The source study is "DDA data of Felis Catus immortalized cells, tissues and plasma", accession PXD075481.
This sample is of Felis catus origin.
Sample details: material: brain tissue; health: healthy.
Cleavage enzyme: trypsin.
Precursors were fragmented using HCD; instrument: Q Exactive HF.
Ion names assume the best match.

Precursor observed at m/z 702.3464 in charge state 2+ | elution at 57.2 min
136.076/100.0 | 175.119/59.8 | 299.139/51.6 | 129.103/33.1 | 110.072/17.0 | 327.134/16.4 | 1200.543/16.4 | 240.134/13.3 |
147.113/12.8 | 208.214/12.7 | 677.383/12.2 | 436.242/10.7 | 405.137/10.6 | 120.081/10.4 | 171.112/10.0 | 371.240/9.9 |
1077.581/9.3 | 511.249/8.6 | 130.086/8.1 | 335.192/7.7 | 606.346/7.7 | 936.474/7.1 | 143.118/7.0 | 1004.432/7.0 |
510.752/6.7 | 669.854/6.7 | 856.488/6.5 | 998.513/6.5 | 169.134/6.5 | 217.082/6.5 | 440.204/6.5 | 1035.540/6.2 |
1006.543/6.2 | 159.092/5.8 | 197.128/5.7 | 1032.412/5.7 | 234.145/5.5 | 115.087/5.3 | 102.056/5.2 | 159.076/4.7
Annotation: 147.113 [y1 +K] | 234.145 [y2 +S] | 335.192 [y3 +T] | 436.242 [y4 +T] | 606.346 [y6 +GL] | 677.383 [y7 +A] | 1006.543 [y10 +SEI] | 1077.581 [y11 +A] | 327.134 [b2 +YY] | 129.103 [y1-H2O] | 130.086 [y1-NH3] | 299.139 [a2] | 143.118 [int GL-CO] | 159.076 [int AS] | 171.112 [int GL] | 217.082 [int SE] | 102.056 [immonium E] | 136.076 [immonium Y]
Rank 1: YYASEIAGLTTSK
Chance of being right: 99%
Mods: none; Formula: C63H98N14O22; Theoretical neutral mass: 1402.6980 Da; Error: -14.1 ppm; Share of listed intensity explained: 57%; Bonds covered: 8 of 12; From protein: Short/branched chain specific acyl-CoA dehydrogenase, mitochondrial (ACADSB, A0ABI7X857); Organism: Felis catus; Neutral mass: 1402.678 Da; Order not fixed by the main ion series: S4-I6, G8-L9